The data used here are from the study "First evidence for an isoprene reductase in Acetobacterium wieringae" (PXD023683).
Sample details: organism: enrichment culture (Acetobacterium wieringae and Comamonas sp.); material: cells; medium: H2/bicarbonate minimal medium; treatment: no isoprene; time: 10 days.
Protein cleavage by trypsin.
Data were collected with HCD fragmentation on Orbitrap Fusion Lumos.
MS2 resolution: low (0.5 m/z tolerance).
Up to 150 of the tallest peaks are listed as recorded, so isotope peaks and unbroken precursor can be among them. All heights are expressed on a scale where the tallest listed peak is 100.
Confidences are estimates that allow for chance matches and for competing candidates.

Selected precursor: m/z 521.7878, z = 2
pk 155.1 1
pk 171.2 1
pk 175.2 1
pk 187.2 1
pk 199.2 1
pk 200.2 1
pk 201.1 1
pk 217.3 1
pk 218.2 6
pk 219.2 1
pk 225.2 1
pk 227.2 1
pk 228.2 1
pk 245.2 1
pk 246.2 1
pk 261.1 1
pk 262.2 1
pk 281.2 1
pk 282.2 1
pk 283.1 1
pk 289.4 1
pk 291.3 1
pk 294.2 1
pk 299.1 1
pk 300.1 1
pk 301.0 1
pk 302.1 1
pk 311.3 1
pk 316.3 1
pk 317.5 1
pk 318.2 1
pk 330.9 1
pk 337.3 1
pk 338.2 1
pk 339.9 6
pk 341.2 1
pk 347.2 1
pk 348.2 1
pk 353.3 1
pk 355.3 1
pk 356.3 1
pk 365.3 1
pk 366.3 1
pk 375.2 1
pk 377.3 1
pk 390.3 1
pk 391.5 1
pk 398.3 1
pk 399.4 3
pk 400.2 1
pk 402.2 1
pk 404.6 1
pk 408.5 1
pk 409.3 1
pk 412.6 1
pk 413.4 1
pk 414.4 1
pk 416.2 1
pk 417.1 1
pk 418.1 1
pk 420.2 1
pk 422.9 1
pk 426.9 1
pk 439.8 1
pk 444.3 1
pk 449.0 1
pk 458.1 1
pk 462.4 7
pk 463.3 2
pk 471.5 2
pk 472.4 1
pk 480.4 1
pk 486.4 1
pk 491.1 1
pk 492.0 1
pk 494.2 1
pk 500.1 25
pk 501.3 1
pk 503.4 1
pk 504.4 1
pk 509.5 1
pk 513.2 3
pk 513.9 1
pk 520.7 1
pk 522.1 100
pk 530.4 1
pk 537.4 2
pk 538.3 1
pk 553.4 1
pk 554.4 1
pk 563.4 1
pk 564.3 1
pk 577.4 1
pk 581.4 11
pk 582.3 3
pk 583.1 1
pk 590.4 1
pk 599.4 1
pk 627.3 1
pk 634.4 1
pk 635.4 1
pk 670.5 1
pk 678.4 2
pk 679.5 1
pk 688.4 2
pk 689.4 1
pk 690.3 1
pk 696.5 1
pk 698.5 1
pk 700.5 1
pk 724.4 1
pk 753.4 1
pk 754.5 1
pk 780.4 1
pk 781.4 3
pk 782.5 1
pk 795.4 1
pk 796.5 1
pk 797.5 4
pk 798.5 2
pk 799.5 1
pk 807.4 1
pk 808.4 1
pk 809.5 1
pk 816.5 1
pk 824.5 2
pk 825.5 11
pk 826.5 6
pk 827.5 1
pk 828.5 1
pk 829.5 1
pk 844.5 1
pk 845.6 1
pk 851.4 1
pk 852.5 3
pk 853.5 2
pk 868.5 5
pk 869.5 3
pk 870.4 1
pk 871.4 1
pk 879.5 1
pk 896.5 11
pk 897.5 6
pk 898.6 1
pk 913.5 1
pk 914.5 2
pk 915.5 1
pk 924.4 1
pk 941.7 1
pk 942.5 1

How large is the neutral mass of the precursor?
Result 1041.561 Da; calc: (m/z − 1.00728) × 2.

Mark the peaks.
[(218.2, "y2"), (365.3, "y3"), (462.4, "y4"), (688.4, "y6"), (422.9, "y7++"), (471.5, "y8++"), (355.3, "b3"), (581.4, "b5"), (678.4, "b6"), (339.9, "b6++"), (825.5, "b7"), (896.5, "b8"), (200.2, "y2-H2O"), (553.4, "a5"), (797.5, "a7"), (868.5, "a8"), (513.2, "prec-H2O++"), (356.3, "b3 isotope"), (366.3, "y3 isotope"), (463.3, "y4 isotope"), (582.3, "b5 isotope"), (679.5, "b6 isotope"), (689.4, "y6 isotope"), (897.5, "b8 isotope")]

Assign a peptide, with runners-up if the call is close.
TPRPEPFAK
Posterior probability: 99%
Alternative assignments: none

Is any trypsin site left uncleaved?
No, none.